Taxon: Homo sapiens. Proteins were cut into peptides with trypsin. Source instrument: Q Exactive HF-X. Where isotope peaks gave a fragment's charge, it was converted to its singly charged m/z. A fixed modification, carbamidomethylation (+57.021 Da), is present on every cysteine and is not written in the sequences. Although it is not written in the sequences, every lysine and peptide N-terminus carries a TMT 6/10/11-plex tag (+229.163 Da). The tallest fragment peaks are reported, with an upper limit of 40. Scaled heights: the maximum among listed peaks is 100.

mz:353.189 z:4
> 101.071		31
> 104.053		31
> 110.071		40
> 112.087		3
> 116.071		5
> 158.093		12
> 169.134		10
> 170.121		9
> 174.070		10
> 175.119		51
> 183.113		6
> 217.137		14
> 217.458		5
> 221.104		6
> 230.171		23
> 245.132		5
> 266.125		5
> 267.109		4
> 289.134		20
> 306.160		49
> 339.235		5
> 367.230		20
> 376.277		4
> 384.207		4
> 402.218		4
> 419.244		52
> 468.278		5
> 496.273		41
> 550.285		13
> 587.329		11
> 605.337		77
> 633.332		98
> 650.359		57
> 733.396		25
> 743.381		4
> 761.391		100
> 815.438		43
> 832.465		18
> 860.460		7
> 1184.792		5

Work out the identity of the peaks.
175.119 [y1]; 306.160 [y2]; 419.244 [y3]; 550.285 [y4]; 367.230 [b1]; 496.273 [b2]; 633.332 [b3]; 761.391 [b4]; 860.460 [b5]; 158.093 [y1-NH3]; 289.134 [y2-NH3]; 402.218 [y3-NH3]; 743.381 [b4-H2O]; 339.235 [a1]; 468.278 [a2]; 605.337 [a3]; 733.396 [a4]; 832.465 [a5]; 217.137 [internal-ML-CO]; 245.132 [internal-ML]; 266.125 [internal-HQ]; 267.109 [internal-EH]; 101.071 [Q immonium]; 104.053 [M immonium]; 110.071 [H immonium]; 112.087 [R-NH3 immonium]; 230.171 [tag ion]

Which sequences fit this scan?
HEHQVMLMR
Estimated confidence: secure

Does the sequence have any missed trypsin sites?
Zero missed sites.

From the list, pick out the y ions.
y1, y2, y3 and y4.

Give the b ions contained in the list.
b1, b2, b3, b4 and b5.

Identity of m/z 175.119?
Ion: y1. m/z: 175.119. Corresponds to the last residue (R), charge 1+.